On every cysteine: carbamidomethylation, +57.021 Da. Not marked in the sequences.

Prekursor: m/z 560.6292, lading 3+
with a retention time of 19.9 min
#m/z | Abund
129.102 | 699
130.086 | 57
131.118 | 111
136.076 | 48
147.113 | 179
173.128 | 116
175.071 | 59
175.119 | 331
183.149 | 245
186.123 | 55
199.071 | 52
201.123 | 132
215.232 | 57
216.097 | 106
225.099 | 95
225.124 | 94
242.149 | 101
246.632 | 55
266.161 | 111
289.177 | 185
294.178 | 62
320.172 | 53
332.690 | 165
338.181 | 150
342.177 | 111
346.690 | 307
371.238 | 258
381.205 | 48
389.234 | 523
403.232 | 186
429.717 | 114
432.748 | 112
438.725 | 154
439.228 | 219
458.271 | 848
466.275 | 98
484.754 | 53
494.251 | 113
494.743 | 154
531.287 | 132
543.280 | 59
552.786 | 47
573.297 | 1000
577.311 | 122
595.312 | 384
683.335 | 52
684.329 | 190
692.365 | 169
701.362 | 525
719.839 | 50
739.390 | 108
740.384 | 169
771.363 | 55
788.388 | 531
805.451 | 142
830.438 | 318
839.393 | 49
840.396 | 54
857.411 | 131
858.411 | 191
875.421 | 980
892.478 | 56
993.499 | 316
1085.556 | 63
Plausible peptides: {"LSHKEPISSQDSPVR": "99%"}
Calculated mass: 1678.8638 Da
Precursor error: +1.1 ppm
Intensity explained: 61%
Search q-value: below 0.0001
Peak annotations:
m/z 173.13: a2+
m/z 175.07: internal SS
m/z 175.12: y1+
m/z 186.12: y3++
m/z 201.12: b2+
m/z 216.10: internal SQ
m/z 225.10: internal SH
m/z 266.16: internal HK
m/z 320.17: b3-H2O+
m/z 338.18: b3+
m/z 342.18: y6-H2O++
m/z 346.69: b6++
m/z 371.24: y3+
m/z 403.23: b7++
m/z 458.27: y4+
m/z 466.28: b4+
m/z 543.28: y10++
m/z 573.30: y5+
m/z 577.31: b5-H2O+
m/z 595.31: b5+
m/z 684.33: y6-NH3+
m/z 692.37: b6+
m/z 701.36: y6+
m/z 740.38: y13++
m/z 771.36: y7-NH3+
m/z 788.39: y7+
m/z 805.45: b7+
m/z 857.41: y8-H2O+
m/z 875.42: y8+
m/z 892.48: b8+
m/z 1085.56: y10+

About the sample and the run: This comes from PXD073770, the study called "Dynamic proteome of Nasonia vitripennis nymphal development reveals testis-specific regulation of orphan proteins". The sample comes from Nasonia vitripennis. Protein cleavage by trypsin. Spectra were acquired on Q Exactive HF.